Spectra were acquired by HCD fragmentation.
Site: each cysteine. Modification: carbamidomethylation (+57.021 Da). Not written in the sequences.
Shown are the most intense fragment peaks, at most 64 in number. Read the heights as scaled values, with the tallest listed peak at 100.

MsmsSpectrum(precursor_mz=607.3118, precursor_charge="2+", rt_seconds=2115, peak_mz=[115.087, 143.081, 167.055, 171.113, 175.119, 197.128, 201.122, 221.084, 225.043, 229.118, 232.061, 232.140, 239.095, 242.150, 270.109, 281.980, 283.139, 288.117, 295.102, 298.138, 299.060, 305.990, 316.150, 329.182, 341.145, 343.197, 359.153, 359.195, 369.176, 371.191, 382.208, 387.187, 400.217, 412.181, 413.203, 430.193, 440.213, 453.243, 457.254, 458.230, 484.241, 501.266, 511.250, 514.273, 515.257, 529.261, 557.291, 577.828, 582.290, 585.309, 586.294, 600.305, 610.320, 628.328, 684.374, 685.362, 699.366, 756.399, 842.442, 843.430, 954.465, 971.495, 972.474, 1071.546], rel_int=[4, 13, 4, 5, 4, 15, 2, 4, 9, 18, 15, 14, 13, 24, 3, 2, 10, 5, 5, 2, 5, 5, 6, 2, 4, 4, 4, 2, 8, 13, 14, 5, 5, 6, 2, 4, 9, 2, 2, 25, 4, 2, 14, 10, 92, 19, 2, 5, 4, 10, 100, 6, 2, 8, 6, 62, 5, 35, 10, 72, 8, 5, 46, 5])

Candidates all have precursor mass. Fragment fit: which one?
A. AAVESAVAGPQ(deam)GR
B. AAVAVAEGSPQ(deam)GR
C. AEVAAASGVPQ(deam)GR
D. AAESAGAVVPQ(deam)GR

Chosen: A (AAVESAVAGPQ(deam)GR). b and y ion matches: 14 for A, 8 for B, 7 for C and 8 for D.

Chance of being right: 99%
Matched peaks:
115.09 a2
143.08 b2
171.11 internal AV
175.12 y1
201.12 internal VE-CO
229.12 internal VE
232.14 y2
242.15 b3
270.11 internal ESA-H2O
288.12 internal ESA
298.14 internal VES-H2O
316.15 internal VES
329.18 internal SAVA
341.15 internal GPQ(deam)G
343.20 a4
371.19 b4
387.19 internal AVES
440.21 b5-H2O
501.27 a6
511.25 b6-H2O
515.26 y5
529.26 b6
586.29 y6
610.32 b7-H2O
628.33 b7
685.36 y7
699.37 b8
843.43 y9
954.47 y10-H2O
972.47 y10
1071.55 y11